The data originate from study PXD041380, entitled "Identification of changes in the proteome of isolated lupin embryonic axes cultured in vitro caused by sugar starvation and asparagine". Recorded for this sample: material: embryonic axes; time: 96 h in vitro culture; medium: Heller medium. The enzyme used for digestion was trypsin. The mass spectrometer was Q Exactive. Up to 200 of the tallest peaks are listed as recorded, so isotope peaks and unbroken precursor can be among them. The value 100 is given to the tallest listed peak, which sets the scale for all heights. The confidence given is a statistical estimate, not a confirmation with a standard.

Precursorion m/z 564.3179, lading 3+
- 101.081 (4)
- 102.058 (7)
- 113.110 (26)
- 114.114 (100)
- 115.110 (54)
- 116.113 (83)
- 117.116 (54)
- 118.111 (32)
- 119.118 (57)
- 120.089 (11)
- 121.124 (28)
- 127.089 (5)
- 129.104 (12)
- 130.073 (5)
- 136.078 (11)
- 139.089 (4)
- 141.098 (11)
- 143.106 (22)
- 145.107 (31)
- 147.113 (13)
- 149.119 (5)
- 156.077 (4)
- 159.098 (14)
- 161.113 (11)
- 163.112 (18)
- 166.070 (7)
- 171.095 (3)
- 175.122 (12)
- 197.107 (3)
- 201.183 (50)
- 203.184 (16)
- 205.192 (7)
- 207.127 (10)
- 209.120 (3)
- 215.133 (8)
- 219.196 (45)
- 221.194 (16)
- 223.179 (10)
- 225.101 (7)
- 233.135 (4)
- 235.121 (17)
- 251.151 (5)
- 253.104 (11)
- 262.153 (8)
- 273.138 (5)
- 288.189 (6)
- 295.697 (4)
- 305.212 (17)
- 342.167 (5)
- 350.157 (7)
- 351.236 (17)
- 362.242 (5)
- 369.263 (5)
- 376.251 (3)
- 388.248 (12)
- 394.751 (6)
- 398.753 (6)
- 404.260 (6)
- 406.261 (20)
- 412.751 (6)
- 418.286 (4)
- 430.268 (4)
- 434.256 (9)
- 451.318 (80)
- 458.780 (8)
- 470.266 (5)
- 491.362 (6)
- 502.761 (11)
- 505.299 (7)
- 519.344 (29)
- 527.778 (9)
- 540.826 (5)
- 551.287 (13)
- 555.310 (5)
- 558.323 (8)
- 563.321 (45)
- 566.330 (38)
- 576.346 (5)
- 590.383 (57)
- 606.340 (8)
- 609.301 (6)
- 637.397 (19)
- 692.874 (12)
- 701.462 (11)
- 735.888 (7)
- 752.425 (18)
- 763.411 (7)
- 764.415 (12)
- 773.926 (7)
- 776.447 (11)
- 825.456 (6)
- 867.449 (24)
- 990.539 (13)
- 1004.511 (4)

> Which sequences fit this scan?
(+304.21)-TIAPHN(+0.98)DWK(+304.21) (prob. 99%)

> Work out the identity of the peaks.
- 113.110: reporter
- 114.114: reporter
- 115.110: reporter
- 116.113: reporter
- 117.116: reporter
- 118.111: reporter
- 119.118: reporter
- 305.212: whole tag
- 406.261: b1
- 412.751: b5(2+)
- 451.318: y1
- 470.266: b6(2+)
- 502.761: y5(2+)
- 519.344: b2
- 527.778: b7(2+)
- 551.287: y6(2+)
- 590.383: b3
- 637.397: y2
- 752.425: y3
- 867.449: y4
- 1004.511: y5

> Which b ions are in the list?
b1, b2, b3, b5, b6 and b7.